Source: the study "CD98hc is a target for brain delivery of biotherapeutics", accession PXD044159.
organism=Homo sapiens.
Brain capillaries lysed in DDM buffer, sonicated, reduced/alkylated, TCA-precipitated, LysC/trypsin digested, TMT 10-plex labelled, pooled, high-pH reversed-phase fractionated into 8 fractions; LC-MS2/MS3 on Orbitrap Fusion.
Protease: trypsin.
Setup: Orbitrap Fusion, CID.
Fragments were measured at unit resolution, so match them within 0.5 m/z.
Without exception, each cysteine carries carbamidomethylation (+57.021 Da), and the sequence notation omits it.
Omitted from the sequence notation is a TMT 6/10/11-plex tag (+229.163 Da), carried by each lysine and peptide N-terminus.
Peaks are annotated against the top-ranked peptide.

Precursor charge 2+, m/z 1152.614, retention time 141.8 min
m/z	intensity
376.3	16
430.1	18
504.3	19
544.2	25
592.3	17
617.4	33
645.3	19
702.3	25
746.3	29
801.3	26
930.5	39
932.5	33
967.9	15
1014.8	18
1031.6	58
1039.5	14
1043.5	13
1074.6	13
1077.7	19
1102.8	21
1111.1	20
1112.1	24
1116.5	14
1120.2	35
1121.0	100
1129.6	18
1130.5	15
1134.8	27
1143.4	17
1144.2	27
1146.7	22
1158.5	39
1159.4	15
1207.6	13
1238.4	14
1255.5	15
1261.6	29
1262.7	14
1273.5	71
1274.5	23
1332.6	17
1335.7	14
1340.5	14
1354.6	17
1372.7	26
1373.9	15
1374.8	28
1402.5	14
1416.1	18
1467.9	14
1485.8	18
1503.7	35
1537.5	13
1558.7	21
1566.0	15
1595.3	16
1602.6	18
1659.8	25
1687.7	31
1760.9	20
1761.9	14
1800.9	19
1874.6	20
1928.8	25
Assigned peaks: 376.3 is y1; 430.1 is b2; 504.3 is y2; 544.2 is b3; 617.4 is y3; 645.3 is b4; 702.3 is b5; 746.3 is y4; 801.3 is b6; 930.5 is b7; 932.5 is y5; 1031.6 is y6; 1043.5 is b8; 1129.6 is y7-NH3; 1130.5 is y7-NH3 M+1; 1143.4 is precursor-H2O²⁺; 1146.7 is y7; 1158.5 is b9; 1159.4 is b9 M+1; 1255.5 is b10-H2O; 1261.6 is y8; 1262.7 is y8 M+1; 1273.5 is b10; 1274.5 is b10 M+1; 1354.6 is b11-H2O; 1372.7 is b11; 1373.9 is b11 M+1; 1374.8 is y9; 1485.8 is y10-H2O; 1503.7 is y10; 1558.7 is b12; 1659.8 is y12; 1687.7 is b13; 1760.9 is y13; 1761.9 is y13 M+1; 1800.9 is b14; 1928.8 is b15
Sequence: AENTGVELDDVWELQK, probability 0.99
Chemical formula: C96[13C]8H164N22[15N]2O34 | Calculated mass: 2303.2051 Da | Intensity explained: 62% | Bond coverage: 14 of 15 | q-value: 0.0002 | Protein: Spectrin alpha chain, erythrocytic 1 (SPTA1, P02549) | Taxon: Homo sapiens | Residues whose order the peaks leave open: A1-E2